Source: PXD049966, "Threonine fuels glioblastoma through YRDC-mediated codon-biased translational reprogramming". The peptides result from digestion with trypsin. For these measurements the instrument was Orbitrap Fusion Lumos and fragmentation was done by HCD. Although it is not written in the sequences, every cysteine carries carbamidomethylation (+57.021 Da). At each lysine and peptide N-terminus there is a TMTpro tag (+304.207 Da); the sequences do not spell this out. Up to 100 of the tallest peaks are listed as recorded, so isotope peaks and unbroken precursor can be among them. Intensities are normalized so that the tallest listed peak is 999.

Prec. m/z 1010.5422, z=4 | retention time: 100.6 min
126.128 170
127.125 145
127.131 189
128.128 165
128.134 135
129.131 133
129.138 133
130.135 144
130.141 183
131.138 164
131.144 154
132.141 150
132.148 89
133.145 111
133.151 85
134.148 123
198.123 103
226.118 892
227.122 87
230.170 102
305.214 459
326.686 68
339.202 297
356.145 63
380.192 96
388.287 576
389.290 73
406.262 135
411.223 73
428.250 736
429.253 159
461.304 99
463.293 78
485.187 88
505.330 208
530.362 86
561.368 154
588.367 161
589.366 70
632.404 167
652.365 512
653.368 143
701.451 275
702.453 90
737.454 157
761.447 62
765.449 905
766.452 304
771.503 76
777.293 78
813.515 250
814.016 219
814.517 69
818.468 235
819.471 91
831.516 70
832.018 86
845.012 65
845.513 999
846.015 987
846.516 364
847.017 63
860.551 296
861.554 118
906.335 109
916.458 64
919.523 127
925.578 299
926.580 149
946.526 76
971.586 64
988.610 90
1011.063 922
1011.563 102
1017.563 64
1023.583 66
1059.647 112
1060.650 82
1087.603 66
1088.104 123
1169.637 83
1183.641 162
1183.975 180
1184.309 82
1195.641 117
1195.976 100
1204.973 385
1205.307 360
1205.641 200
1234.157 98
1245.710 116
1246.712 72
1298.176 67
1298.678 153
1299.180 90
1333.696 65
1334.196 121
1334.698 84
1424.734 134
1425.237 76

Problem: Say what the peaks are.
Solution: y4 = 428.250, y5 = 860.551, y6 = 988.610, y7 = 1059.647, y9 = 1245.710, b1 = 406.262, b2 = 505.330, b3 = 652.365, b4 = 765.449, b6 = 919.523, b10++ = 845.513, b14++ = 1087.603, b17++ = 1298.176, b18++ = 1333.696, y4-NH3 = 411.223, y6-NH3 = 971.586, b3-CH4SO = 588.367, b4-CH4SO = 701.451, a4 = 737.454, internal PQL = 339.202, internal PEE = 356.145, internal PGPQ = 380.192, internal PEEE = 485.187, internal AQK = 632.404, internal EAQK = 761.447, internal PQLK = 771.503, internal PEEEYE = 777.293, internal PGPQLK = 925.578, intact tag = 305.214, reporter = 126.128, reporter = 127.125, reporter = 127.131, reporter = 128.128, reporter = 128.134, reporter = 129.131, reporter = 129.138, reporter = 130.135, reporter = 130.141, reporter = 131.138, reporter = 131.144, reporter = 132.141, reporter = 132.148, reporter = 133.145, reporter = 133.151, reporter = 134.148, y4 13C = 429.253, b3-CH4SO 13C = 589.366, b3 13C = 653.368, b4-CH4SO 13C = 702.453, b4 13C = 766.452, b10++ 13C = 846.015, b10++ 13C2 = 846.516, b10++ 13C3 = 847.017, y5 13C = 861.554, internal PGPQLK 13C = 926.580, y7 13C = 1060.650, b14++ 13C = 1088.104, y9 13C = 1246.712, b17++ 13C = 1298.678, b17++ 13C2 = 1299.180, b18++ 13C = 1334.196, b18++ 13C2 = 1334.698

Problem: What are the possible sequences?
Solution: TVM(ox)IPGPQLKPEEEYEEAQGEAQKPQLA (prob. 99%)

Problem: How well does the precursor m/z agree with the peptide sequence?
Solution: m/z (calc) = 1010.5433; error = -1.1 ppm.

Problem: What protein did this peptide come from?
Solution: Large ribosomal subunit protein mL45 (MRPL45, Q9BRJ2), residues 279 to 306.

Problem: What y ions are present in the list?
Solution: y4, y5, y6, y7 and y9.

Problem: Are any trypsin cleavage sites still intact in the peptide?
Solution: Zero.